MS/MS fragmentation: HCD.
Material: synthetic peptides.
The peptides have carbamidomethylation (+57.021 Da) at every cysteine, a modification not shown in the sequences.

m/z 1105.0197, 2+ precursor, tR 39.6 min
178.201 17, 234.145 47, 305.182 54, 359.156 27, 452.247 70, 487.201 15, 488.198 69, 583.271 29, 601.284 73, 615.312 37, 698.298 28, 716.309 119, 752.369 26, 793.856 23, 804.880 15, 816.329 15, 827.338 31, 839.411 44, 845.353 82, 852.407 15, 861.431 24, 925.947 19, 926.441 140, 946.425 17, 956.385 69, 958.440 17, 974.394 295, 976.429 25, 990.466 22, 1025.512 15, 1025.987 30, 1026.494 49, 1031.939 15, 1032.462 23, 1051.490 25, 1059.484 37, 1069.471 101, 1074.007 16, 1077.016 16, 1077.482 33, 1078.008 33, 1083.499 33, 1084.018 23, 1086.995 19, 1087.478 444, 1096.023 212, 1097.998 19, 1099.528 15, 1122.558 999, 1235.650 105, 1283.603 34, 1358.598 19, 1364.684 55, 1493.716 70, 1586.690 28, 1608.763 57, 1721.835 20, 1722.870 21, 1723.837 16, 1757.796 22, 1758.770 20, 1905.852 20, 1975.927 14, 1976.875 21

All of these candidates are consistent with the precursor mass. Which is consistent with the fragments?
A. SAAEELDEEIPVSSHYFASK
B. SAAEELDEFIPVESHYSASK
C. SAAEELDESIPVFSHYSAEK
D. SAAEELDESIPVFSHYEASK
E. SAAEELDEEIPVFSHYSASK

Choose A, SAAEELDEEIPVSSHYFASK. Matched b and y ions stand at 28 for A, 17 for B, 14 for C, 17 for D and 24 for E.

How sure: 99%
Fragment assignments: 234.145 is y2+; 305.182 is y3+; 359.156 is b4+; 452.247 is y4+; 487.201 is int EELD; 488.198 is b5+; 583.271 is b6-H2O+; 601.284 is b6+; 615.312 is y5+; 698.298 is b7-H2O+; 716.309 is b7+; 752.369 is y6+; 804.880 is y14++; 827.338 is b8-H2O+; 839.411 is y7+; 845.353 is b8+; 852.407 is y15-H2O++; 861.431 is y15++; 925.947 is y16++; 926.441 is y8+; 956.385 is b9-H2O+; 974.394 is b9+; 990.466 is y17++; 1025.512 is y9+; 1025.987 is y18++; 1026.494 is y18++ M+1; 1059.484 is a10+; 1069.471 is b10-H2O+; 1087.478 is b10+; 1096.023 is p-H2O++; 1122.558 is y10+; 1235.650 is y11+; 1283.603 is b12+; 1364.684 is y12+; 1493.716 is y13+; 1608.763 is y14+; 1721.835 is y15+; 1757.796 is b16+